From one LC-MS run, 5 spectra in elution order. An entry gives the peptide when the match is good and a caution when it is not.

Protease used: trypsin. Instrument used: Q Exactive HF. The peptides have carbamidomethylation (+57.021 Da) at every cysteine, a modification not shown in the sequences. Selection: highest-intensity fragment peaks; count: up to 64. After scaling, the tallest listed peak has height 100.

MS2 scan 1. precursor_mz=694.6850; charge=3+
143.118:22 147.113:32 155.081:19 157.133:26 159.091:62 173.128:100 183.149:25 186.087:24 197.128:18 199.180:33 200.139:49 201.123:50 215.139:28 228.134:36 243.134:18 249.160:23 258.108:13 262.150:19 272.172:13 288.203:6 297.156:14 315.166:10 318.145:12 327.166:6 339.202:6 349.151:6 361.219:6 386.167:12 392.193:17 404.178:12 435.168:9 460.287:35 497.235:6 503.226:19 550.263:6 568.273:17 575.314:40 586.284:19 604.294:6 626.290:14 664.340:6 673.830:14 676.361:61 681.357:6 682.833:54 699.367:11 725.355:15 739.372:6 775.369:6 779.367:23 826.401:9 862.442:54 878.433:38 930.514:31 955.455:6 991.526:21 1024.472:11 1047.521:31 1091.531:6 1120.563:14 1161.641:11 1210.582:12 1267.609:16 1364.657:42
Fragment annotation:
- 262.15: y2 +SR
- 361.22: y3 +V
- 460.29: y4 +V
- 575.31: y5 +D
- 676.36: y6 +T
- 862.44: y7 +W
- 1047.52: y9 +GQ
- 1210.58: y10 +Y
- 1267.61: y11 +G
- 1364.66: y12 +P
- 682.83: y12 2+
- 739.37: y13 2+ +L
- 201.12: b2 +SL
- 604.29: b7
- 1091.53: b12
- 673.83: y12-H2O 2+
- 327.17: b4-H2O
- 586.28: b7-H2O
- 699.37: b8-H2O
- 173.13: a2
- 155.08: internal-PG
- 186.09: internal-GQ
- 318.15: internal-PGY
- 339.20: internal-ALPG
- 349.15: internal-YGQ
- 503.23: internal-PGYGQ
- 159.09: imm. W
Shortlist:
#1 SLSGSTALPGYGQWTDVVSR isolated at M+1 - very strong, 99%
Formula: C91H141N25O31; Share of listed intensity explained: 53%

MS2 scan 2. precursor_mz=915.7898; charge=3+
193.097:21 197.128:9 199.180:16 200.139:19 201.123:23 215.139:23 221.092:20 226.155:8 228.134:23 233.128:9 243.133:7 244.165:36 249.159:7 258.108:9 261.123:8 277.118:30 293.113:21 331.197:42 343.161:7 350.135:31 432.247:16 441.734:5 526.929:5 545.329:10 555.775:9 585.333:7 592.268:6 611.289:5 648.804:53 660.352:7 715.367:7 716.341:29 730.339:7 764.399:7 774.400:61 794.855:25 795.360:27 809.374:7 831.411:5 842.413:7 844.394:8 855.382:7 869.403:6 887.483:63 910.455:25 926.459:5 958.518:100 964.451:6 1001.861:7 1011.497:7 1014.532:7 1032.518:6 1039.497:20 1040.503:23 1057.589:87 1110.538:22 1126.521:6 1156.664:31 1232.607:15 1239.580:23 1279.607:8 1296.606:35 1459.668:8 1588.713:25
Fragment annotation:
- 244.17: y2 +PK
- 331.20: y3 +S
- 432.25: y4 +T
- 545.33: y5 +L
- 660.35: y6 +D
- 774.40: y7 +N
- 887.48: y8 +I
- 958.52: y9 +A
- 1057.59: y10 +V
- 1156.66: y11 +V
- 910.46: b7
- 1039.50: b8 +E
- 1110.54: b9 +A
- 555.78: b9 2+
- 1239.58: b10 +E
- 1296.61: b11 +G
- 648.80: b11 2+
- 1459.67: b12 +Y
- 730.34: b12 2+
- 1588.71: b13 +E
- 794.86: b13 2+
- 844.39: b14 2+ +V
- 226.16: y2-H2O
- 611.29: b10-H2O 2+
- 1232.61: b11-CH4SO
- 193.10: internal-GY-CO
- 197.13: internal-LT-H2O
- 200.14: internal-IN-CO
- 215.14: internal-LT
- 221.09: internal-GY
- 228.13: internal-IN
- 258.11: internal-AEG
- 277.12: internal-FE
- 293.11: internal-YE
- 343.16: internal-IND
- 350.14: internal-EGY
- 795.36: b13 2+ iso1
- 1040.50: b8 iso1
Shortlist:
#1 LAFRQM[Oxidation]FEAEGYEVVAINDLTSPK isolated at M+1 - very strong, 99%
Formula: C123H190N30O39S; Share of listed intensity explained: 82%

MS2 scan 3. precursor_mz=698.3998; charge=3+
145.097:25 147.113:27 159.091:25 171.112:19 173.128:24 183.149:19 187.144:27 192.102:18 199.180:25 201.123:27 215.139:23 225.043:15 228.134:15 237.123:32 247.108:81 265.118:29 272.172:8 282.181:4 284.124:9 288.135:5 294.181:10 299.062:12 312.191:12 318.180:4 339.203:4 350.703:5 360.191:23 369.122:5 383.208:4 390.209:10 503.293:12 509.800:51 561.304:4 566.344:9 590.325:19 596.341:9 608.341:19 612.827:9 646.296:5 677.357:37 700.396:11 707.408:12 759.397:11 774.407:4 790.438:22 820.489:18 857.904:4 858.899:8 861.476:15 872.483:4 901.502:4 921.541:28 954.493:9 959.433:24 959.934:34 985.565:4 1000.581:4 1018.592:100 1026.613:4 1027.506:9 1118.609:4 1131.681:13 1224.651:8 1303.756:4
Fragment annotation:
- 390.21: y4
- 503.29: y5 +L
- 590.33: y6 +S
- 677.36: y7 +S
- 790.44: y8 +L
- 861.48: y9 +A
- 1224.65: y12 +YSI
- 612.83: y12 2+
- 1118.61: b10
- 282.18: b5-H2O 2+
- 183.15: a2
Shortlist:
#1 IPLKELSSYSIALSSLTGGR isolated at M+1 - moderate, 70%
#2 IPLKELSSYSIALSSITGGR isolated at M+1 - very weak, 20%

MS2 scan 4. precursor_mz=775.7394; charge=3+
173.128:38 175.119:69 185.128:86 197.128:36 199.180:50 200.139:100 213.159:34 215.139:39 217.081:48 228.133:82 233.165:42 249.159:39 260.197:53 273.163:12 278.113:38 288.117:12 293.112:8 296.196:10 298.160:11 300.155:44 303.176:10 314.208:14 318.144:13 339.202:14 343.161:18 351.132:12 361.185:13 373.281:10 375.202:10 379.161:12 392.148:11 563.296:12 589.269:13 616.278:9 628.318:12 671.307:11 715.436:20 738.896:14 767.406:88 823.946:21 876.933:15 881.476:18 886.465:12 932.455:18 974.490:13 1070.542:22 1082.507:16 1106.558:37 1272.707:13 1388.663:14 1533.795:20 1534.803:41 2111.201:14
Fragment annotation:
- 260.20: y2 +IK
- 373.28: y3 +I
- 715.44: y6 +NID
- 738.90: y12 2+
- 1533.80: y13 +G
- 767.41: y13 2+
- 823.95: y14 2+ +I
- 1070.54: y18 2+
- 185.13: b2 +IA
- 300.16: b3 +D
- 228.13: internal-IGG
- 288.12: internal-ADT
- 343.16: internal-NID
- 375.20: internal-IGGF
- 379.16: internal-TYN
- 1534.80: y13 iso1
Shortlist:
#1 IADTYNIGGFNEWKNIDIIK isolated at M+1 - strong, 85%
Formula: C107H162N26O32; Share of listed intensity explained: 38%

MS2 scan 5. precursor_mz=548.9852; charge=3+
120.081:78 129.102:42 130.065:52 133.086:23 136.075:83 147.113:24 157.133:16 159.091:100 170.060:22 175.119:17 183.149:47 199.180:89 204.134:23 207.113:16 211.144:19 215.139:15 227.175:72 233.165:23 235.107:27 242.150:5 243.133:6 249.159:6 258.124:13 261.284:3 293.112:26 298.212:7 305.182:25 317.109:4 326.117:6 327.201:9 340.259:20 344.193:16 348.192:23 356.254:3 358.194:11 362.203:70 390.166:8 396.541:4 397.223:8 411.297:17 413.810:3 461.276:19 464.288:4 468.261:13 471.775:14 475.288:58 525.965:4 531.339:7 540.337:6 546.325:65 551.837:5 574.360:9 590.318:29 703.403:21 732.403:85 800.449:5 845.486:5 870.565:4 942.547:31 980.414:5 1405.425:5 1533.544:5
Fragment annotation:
- 147.11: y1 +K
- 204.13: y2 +G
- 305.18: y3 +T
- 362.20: y4 +G
- 475.29: y5 +I
- 546.33: y6 +A
- 732.40: y7 +W
- 845.49: y8 +I
- 942.55: y9 +P
- 471.78: y9 2+
- 227.18: b2 +II
- 340.26: b3 +L
- 411.30: b4 +A
- 574.36: b5 +Y
- 703.40: b6 +E
- 800.45: b7 +P
- 129.10: y1-H2O
- 344.19: y4-H2O
- 358.19: y7-NH3 2+
- 199.18: a2
- 183.15: internal-PI-CO
- 207.11: internal-AY-CO
- 211.14: internal-PI
- 235.11: internal-AY
- 242.15: internal-AIG
- 258.12: internal-WA
- 293.11: internal-YE
- 298.21: internal-ILA
- 348.19: internal-LAY
- 390.17: internal-YEP
- 397.22: internal-PIW
- 461.28: internal-ILAY
- 468.26: internal-PIWA
- 136.08: imm. Y
- 159.09: imm. W
Shortlist:
#1 IILAYEPIWAIGTGK - very strong, 99%
Formula: C80H125N17O20; Error: +3.1 ppm; Share of listed intensity explained: 75%